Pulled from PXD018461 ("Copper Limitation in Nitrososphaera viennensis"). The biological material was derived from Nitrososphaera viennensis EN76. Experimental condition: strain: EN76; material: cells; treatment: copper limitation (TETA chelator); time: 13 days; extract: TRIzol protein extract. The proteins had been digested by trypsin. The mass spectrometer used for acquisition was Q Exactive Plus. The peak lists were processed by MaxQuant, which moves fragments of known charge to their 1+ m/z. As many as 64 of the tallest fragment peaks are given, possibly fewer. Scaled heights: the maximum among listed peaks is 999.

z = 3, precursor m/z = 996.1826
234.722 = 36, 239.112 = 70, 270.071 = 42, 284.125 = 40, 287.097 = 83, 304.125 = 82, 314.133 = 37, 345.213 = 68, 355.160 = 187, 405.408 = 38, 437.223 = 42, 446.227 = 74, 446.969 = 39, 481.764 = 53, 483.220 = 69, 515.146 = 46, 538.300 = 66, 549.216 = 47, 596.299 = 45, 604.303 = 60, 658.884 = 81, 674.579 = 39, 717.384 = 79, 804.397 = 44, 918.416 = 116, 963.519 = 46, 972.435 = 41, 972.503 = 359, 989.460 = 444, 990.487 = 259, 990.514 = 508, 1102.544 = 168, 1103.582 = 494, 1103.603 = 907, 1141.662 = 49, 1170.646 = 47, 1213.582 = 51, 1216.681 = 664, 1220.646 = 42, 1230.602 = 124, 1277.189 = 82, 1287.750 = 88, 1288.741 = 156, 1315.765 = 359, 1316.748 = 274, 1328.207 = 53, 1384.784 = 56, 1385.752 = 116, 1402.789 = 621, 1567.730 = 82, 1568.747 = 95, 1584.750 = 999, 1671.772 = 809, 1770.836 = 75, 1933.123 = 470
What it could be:
1) RYFHISSVLIVSPEQQIANRVNMNNG (0.99)
PTMs: none
Explained intensity: 73%
Cleavages seen: 14 of 25
Organism: Nitrososphaera viennensis
Observed mass: 2985.526 Da
Order not fixed by the main ion series: R1-H4, P13-Q15, N19-V21, N22-M23, N24-G26
Fragment ions: {"y3-NH3": 287.097, "y3": 304.125, "int. SPE": 314.133, "int. PEQ": 355.160, "b7-H2O++": 437.223, "b7++": 446.227, "int. PEQQ": 483.220, "y5": 549.216, "b4": 604.303, "b5": 717.384, "y8": 918.416, "y9-NH3": 972.435, "b8-H2O": 972.503, "y9": 989.460, "b8": 990.514, "y10": 1102.544, "b9": 1103.603, "y11-NH3": 1213.582, "b10": 1216.681, "y11": 1230.602, "a11": 1287.750, "b11": 1315.765, "b12-H2O": 1384.784, "b12-NH3": 1385.752, "b12": 1402.789, "y14-NH3": 1567.730, "y14": 1584.750, "y15": 1671.772, "y16": 1770.836}